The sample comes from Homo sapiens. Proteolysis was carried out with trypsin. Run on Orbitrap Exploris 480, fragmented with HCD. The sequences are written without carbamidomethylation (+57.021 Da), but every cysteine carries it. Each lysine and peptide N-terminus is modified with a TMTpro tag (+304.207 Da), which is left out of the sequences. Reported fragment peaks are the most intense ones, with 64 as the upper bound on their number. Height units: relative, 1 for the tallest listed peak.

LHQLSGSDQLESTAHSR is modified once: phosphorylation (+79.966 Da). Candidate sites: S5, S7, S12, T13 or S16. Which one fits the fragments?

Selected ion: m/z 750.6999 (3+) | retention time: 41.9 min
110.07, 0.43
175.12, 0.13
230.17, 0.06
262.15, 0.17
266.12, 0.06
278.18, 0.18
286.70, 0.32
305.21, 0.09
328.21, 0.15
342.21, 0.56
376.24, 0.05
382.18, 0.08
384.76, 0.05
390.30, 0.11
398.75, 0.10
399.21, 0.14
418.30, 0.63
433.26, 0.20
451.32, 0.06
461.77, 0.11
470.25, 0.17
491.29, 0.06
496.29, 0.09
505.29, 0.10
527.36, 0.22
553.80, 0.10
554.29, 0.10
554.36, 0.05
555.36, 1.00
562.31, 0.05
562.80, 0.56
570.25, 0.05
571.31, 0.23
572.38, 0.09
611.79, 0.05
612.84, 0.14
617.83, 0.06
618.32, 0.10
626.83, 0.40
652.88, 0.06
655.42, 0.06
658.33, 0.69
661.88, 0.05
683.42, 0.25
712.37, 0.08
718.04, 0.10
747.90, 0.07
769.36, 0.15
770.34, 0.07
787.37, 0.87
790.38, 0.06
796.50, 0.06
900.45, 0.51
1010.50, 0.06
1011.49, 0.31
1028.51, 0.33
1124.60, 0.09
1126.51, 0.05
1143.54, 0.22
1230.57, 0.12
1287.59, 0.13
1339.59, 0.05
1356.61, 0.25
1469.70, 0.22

Putting the modification on S5 matches y11 at 1230.57 and y12 at 1287.59; putting it on S7 does not. y6 at 658.33, y7 at 787.37 and y8 at 900.45 will fit S5 but will not fit S12. What is seen for y6 at 658.33, y7 at 787.37 and y8 at 900.45 fits S5 and does not fit T13. The site is S5, and the peptide is written LHQLS[+79.9663]GSDQLESTAHSR.

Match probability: 99%
Matched peaks:
mz,ion
110.07,immonium H
175.12,y1
262.15,y2
266.12,int. HQ
278.18,b2++
305.21,cleaved tag
342.21,b3++
382.18,y3-NH3
390.30,a1
398.75,b4++
399.21,y3
418.30,b1
433.26,b5-H3PO4++
461.77,b6-H3PO4++
470.25,y4
505.29,b7-H3PO4++
527.36,a2
555.36,b2
562.80,b8-H3PO4++
611.79,b8++
626.83,b9-H3PO4++
655.42,a3
658.33,y6
683.42,b3
718.04,precursor-H3PO4+++
747.90,b11-H3PO4++
769.36,y7-H2O
770.34,y7-NH3
787.37,y7
796.50,b4
900.45,y8
1010.50,y9-H2O
1011.49,y9-NH3
1028.51,y9
1124.60,b8-H3PO4
1126.51,y10-NH3
1143.54,y10
1230.57,y11
1287.59,y12
1356.61,y13-H3PO4
1469.70,y14-H3PO4